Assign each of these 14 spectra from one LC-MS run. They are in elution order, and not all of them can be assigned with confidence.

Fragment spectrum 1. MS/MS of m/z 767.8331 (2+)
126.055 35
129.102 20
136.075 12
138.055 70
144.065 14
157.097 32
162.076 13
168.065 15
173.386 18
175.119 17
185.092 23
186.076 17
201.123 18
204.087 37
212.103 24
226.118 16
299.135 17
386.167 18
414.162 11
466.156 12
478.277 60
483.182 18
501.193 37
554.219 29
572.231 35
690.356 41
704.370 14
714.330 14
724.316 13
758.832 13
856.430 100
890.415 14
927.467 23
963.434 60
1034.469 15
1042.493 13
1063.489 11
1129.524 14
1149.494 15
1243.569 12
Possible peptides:
1. SPNSDAP(ox)C(cam)PDGVFR 75%
Precursor neutral mass: 1533.652 Da
Interpreted peaks: a2 (157.097), y1 (175.119), b2 (185.092), internal-PN (212.103), b3 (299.135), b4 (386.167), internal-PNSD (414.162), y4 (478.277), b5-H2O (483.182), b5 (501.193), b6-H2O (554.219), b6 (572.231), y6 (690.356), y13^2+ (724.316), precursor-H2O^2+ (758.832), y8 (963.434), y9 (1034.469), y10 (1149.494)

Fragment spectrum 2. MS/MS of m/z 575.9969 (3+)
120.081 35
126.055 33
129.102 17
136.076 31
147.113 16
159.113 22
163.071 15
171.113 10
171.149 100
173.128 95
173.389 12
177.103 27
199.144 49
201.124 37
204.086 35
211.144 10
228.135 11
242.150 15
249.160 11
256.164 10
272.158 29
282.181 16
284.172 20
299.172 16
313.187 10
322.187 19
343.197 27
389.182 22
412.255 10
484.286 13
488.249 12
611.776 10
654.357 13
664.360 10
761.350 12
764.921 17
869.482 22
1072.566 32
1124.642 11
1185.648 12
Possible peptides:
1. VVTVAALGTN(hexnac)ISIHK 70%
2. VVTVAALGT(hexnac)NISIHK 20%
Same sequence; the site is what is uncertain.
Precursor neutral mass: 1724.969 Da
Interpreted peaks for the leading candidate: y1-H2O (129.102), y1 (147.113), a2 (171.149), b2 (199.144), internal-VAA (242.150), internal-AAL (256.164), internal-TVA (272.158), b3-H2O (282.181), y2 (284.172), internal-AALG (313.187), internal-TVAA (343.197), y4 (484.286), y11^2+ (664.360), y8 (1072.566), y9 (1185.648)

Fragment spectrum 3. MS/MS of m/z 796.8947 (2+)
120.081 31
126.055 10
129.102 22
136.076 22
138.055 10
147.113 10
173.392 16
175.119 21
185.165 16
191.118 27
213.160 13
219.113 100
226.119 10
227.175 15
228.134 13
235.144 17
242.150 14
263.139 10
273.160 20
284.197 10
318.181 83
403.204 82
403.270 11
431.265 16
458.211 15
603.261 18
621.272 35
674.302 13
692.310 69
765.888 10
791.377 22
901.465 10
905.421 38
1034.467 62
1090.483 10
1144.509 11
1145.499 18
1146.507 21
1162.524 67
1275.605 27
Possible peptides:
1. FAVLQENVAW(diox)GNGR 90%
Calculated mass: 1591.7743 Da
Intensity explained: 76%
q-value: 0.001
Precursor neutral mass: 1591.775 Da
Interpreted peaks: imm F (120.081), y1 (175.119), internal-VL-CO (185.165), a2 (191.118), internal-VL (213.160), b2 (219.113), internal-LQ (242.150), internal-AVL (284.197), b3 (318.181), y4 (403.204), a4 (403.270), b4 (431.265), y5 (621.272), y6 (692.310), y7 (791.377), y8 (905.421), y9 (1034.467), y10-H2O (1144.509), y10-NH3 (1145.499), y10-NH3 M+1 (1146.507), y10 (1162.524), y11 (1275.605)

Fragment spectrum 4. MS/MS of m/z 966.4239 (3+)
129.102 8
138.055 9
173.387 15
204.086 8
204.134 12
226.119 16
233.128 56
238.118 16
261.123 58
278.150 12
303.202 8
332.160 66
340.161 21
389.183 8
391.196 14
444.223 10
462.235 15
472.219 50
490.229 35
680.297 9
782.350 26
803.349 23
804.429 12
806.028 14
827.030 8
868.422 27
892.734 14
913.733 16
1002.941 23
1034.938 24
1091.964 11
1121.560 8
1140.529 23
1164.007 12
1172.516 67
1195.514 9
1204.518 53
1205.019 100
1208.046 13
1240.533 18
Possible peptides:
1. GTPYAPGANPENGMDSHGM(diox)LPSM(ox)FSVGK 25%
2. GTPYAPGANPENGM(diox)DSHGMLPSM(ox)FSVGK 10%
Same sequence; the site is what is uncertain.
Precursor neutral mass: 2896.250 Da
Interpreted peaks for the leading candidate: y1-H2O (129.102), y2 (204.134), internal-APG (226.119), b3-H2O (238.118), y3 (303.202), internal-PYA (332.160), internal-PGAN (340.161), internal-YAPG (389.183), internal-FSVG (391.196), a5 (462.235), b5-H2O (472.219), b5 (490.229), y8-CH4SO (804.429), y8 (868.422), y26^3+ (913.733), y19-CH4SO^2+ (1002.941), y19^2+ (1034.938), y20^2+ (1091.964), y23-CH4SO^2+ (1172.516), y23-H2O^2+ (1195.514), y23^2+ (1204.518), y23^2+ M+1 (1205.019)

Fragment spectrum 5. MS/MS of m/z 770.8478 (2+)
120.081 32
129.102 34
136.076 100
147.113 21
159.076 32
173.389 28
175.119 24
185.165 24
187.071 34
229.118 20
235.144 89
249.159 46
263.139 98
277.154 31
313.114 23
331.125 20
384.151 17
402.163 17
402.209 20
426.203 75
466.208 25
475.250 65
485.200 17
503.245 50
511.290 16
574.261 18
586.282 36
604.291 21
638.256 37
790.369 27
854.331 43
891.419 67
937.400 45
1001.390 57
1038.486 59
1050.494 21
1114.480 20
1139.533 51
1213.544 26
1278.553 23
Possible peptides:
1. DASGATFTWTPSS(fo)GK 35%
2. DASGATFTWTPS(fo)SGK 35%
3. DASGATFTWT(fo)PSSGK 20%
Same sequence; the site is what is uncertain.
Precursor neutral mass: 1539.681 Da
Interpreted peaks for the leading candidate: imm F (120.081), y1-H2O (129.102), y1 (147.113), a2 (159.076), b2 (187.071), b4-H2O (313.114), b4 (331.125), b5-H2O (384.151), b5 (402.163), b6-H2O (485.200), y5 (503.245), y6-H2O (586.282), y6 (604.291), y7 (790.369), y8 (891.419), b9 (937.400), y9 (1038.486), y10 (1139.533)

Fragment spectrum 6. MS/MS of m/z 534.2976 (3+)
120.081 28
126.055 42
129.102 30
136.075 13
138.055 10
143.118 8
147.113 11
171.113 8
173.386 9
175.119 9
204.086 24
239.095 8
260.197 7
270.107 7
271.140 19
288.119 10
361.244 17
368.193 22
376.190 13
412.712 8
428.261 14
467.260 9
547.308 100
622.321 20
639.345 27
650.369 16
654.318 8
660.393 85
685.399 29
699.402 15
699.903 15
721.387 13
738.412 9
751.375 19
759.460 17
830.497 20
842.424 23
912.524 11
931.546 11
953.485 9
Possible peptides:
1. VPGNVT(hexnac)AVLGETLK 60%
2. VPGN(hexnac)VTAVLGETLK 25%
Same sequence; the site is what is uncertain.
Precursor neutral mass: 1599.871 Da
Interpreted peaks for the leading candidate: y1-H2O (129.102), internal-AV-CO (143.118), y1 (147.113), internal-AV (171.113), y2 (260.197), internal-GET-H2O (270.107), internal-GNV (271.140), internal-GET (288.119), y3 (361.244), b4 (368.193), b5 (467.260), y5 (547.308), y6 (660.393), y7 (759.460), y8 (830.497), b7 (842.424)

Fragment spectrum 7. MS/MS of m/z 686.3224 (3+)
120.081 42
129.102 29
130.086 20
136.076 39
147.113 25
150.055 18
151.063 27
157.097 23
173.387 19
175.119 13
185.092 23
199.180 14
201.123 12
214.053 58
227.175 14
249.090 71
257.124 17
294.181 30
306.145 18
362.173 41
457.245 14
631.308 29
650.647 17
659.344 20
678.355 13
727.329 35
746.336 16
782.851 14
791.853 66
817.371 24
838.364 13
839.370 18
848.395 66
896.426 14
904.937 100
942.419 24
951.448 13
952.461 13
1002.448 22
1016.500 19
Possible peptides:
1. TM(ox)LLETGGTIGQADSSYFK with a sodium ion in place of a proton (+21.982 Da) (unlocalised) 90%
Precursor neutral mass: 2055.945 Da
Interpreted peaks: imm F (120.081), y1-H2O (129.102), y1-NH3 (130.086), imm Y (136.076), y1 (147.113), b2-CH4SO (185.092), internal-LL-CO (199.180), internal-LL (227.175), b2 (249.090), internal-GQA (257.124), y2 (294.181), b3 (362.173), y3 (457.245), y5 (631.308), b6 (727.329), y6 (746.336), y15-H2O^2+ (782.851), y15^2+ (791.853), y7 (817.371), y16^2+ (848.395), y17-NH3^2+ (896.426), y17^2+ (904.937), b9 (942.419), y9 (1002.448)

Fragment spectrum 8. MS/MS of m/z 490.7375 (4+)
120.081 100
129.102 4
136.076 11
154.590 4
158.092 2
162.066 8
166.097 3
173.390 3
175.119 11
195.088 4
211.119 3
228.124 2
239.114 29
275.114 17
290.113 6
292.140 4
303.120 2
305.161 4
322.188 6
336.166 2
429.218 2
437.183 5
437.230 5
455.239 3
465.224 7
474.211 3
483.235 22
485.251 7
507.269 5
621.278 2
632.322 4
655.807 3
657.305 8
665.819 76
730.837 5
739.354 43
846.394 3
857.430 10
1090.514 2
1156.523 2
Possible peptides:
1. HTPFFD(-h2o)GYRPQFYFR 85%
Calculated mass: 1958.9216 Da
Intensity explained: 83%
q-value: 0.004
Precursor neutral mass: 1958.921 Da
Interpreted peaks: imm F (120.081), imm Y (136.076), y1-NH3 (158.092), y1 (175.119), a2 (211.119), b2 (239.114), y2-NH3 (305.161), y2 (322.188), b3 (336.166), y6^2+ (429.218), a4 (455.239), b4-H2O (465.224), b8^2+ (474.211), b4 (483.235), y3 (485.251), y7^2+ (507.269), y4 (632.322), b11-H2O^2+ (655.807), y10-NH3^2+ (657.305), y10^2+ (665.819), y11-NH3^2+ (730.837), y11^2+ (739.354), y6 (857.430)

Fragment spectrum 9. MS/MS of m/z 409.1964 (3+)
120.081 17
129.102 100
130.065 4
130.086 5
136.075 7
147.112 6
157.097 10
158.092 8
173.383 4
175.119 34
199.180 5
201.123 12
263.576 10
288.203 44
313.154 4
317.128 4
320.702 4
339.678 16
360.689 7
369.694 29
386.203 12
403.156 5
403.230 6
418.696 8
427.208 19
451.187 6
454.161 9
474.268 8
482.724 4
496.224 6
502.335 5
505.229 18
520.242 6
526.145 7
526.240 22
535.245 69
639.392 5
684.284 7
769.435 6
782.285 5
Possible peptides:
1. GVSEDILADLR with a calcium ion in place of two protons (+37.947 Da) (unlocalised) 90%
Precursor neutral mass: 1224.567 Da
Interpreted peaks: a2 (129.102), b2 (157.097), y1-NH3 (158.092), y1 (175.119), y2 (288.203), y3-NH3 (386.203), y3 (403.230), y7-NH3^2+ (418.696), y7^2+ (427.208), internal-D(ca)ILA (451.187), y4 (474.268), y8-H2O^2+ (482.724), b5 (526.145), y9-H2O^2+ (526.240), y9^2+ (535.245)

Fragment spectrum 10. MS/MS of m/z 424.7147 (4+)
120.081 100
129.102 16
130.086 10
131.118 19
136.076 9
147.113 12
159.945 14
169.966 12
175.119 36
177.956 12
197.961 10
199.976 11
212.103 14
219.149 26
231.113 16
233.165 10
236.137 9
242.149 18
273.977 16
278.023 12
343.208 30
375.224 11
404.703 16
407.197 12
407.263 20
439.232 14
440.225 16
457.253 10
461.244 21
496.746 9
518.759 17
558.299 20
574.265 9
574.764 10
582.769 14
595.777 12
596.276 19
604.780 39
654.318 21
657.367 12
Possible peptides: not identified
Precursor neutral mass: 1694.830 Da

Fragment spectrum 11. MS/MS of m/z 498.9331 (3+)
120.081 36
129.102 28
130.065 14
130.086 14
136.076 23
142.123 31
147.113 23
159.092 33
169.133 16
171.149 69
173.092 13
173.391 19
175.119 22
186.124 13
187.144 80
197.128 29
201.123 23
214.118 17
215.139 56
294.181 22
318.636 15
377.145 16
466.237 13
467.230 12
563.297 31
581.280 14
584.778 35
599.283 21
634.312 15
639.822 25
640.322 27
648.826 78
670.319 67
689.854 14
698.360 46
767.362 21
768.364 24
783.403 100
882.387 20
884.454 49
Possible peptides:
1. VVNVADLLSLQSAK plus a calcium ion in place of two protons (+37.947 Da), site not determined 30%
Precursor neutral mass: 1493.777 Da
Interpreted peaks: y1-H2O (129.102), y1-NH3 (130.086), y1 (147.113), a2 (171.149), y2-NH3 (201.123), y12-H2O^2+ (639.822), y12-NH3^2+ (640.322), y12^2+ (648.826), y13-NH3^2+ (689.854), y13^2+ (698.360)

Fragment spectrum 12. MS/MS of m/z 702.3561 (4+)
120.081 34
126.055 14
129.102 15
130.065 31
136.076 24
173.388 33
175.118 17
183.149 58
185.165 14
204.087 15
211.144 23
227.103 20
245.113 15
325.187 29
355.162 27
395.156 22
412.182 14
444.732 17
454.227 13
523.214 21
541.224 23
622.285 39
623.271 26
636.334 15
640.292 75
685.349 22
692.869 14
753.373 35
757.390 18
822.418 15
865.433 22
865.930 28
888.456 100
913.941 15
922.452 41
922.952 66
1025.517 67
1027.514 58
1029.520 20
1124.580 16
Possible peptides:
1. EGPEQVIPINSEELFVHPLWN(hexnac)R 80%
Precursor neutral mass: 2805.395 Da
Interpreted peaks: imm F (120.081), y1 (175.118), internal-IP-CO (183.149), internal-IP (211.144), internal-PE (227.103), internal-PIN (325.187), internal-PEQ (355.162), b4-H2O (395.156), internal-GPEQ (412.182), y5^2+ (444.732), internal-PEQV (454.227), b5-H2O (523.214), b5 (541.224), b6-H2O (622.285), b6-NH3 (623.271), y8^2+ (636.334), b6 (640.292), y15^3+ (685.349), y9^2+ (692.869), b7 (753.373), y10^2+ (757.390), y12^2+ (865.433), y12^2+ M+1 (865.930), y5 (888.456), y13-NH3^2+ (913.941), y13^2+ (922.452), y13^2+ M+1 (922.952), y6 (1025.517), y15^2+ (1027.514), y7 (1124.580)

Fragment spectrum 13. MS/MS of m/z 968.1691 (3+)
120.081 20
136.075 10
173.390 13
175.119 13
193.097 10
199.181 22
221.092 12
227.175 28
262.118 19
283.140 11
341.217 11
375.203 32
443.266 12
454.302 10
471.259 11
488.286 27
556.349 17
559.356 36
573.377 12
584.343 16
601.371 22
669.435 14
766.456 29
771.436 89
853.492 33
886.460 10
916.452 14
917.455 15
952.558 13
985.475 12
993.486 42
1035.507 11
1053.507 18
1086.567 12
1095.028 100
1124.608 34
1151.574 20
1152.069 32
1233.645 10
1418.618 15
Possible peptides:
1. LLFNLLPGPYSHN(hexnac)FSLDPDTGLLR 25%
2. LLFNLLPGPYS(hexnac)HNFSLDPDTGLLR 5%
Same sequence; the site is what is uncertain.
Precursor neutral mass: 2901.485 Da
Interpreted peaks for the leading candidate: imm F (120.081), imm Y (136.075), y1 (175.119), a2 (199.181), b2 (227.175), internal-FN (262.118), internal-NLL (341.217), internal-LFN (375.203), b4-NH3 (471.259), b4 (488.286), y5 (559.356), a5 (573.377), b5-NH3 (584.343), b5 (601.371), y7 (771.436), y8 (886.460), y18^2+ (1095.028), y19^2+ (1151.574), y19^2+ M+1 (1152.069), y11 (1233.645)

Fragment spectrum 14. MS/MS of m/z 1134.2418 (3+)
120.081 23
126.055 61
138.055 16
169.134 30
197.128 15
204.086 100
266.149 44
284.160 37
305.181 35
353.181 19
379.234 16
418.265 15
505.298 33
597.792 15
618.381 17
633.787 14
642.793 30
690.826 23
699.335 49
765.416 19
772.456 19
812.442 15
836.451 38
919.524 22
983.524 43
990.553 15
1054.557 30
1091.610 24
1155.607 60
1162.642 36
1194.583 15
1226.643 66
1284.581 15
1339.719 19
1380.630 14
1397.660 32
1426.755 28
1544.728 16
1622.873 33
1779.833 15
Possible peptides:
1. QLAHQSN(hexnac)STNIFFSPVSIATAFAM(ox)LSLGTK 30%
2. QLAHQSNSTN(hexnac)IFFSPVSIATAFAM(ox)LSLGTK 30%
3. QLAHQS(hexnac)NSTNIFFSPVSIATAFAM(ox)LSLGTK 10%
4. QLAHQSNS(hexnac)TNIFFSPVSIATAFAM(ox)LSLGTK 10%
Same sequence; the site is what is uncertain.
Precursor neutral mass: 3399.704 Da
Interpreted peaks for the leading candidate: imm F (120.081), internal-PV-CO (169.134), internal-PV (197.128), internal-SPV-H2O (266.149), internal-SPV (284.160), y3 (305.181), y4 (418.265), y5 (505.298), y6 (618.381), b10-H2O^2+ (633.787), b10^2+ (642.793), b11-NH3^2+ (690.826), b11^2+ (699.335), y7 (765.416), y8-CH4SO (772.456), y8 (836.451), y9-CH4SO (919.524), y9 (983.524), y10-CH4SO (990.553), y10 (1054.557), y11-CH4SO (1091.610), y11 (1155.607), y12-CH4SO (1162.642), y12 (1226.643), b10 (1284.581), y13 (1339.719), b11-NH3 (1380.630), b11 (1397.660), y14 (1426.755), b12 (1544.728), y16 (1622.873)

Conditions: Label-free metaproteomics of stool microbes from healthy volunteers and ulcerative colitis patients, run in parallel with 16S rRNA sequencing, to find proteins differing between the groups. A subset of samples was also enriched with a biotinylated fluorophosphonate probe to profile active serine hydrolases. The sample: organism: human gut microbiota; material: fecal microbes (stool). The peptides result from digestion with trypsin. Spectra from Orbitrap Fusion, fragmentation method HCD.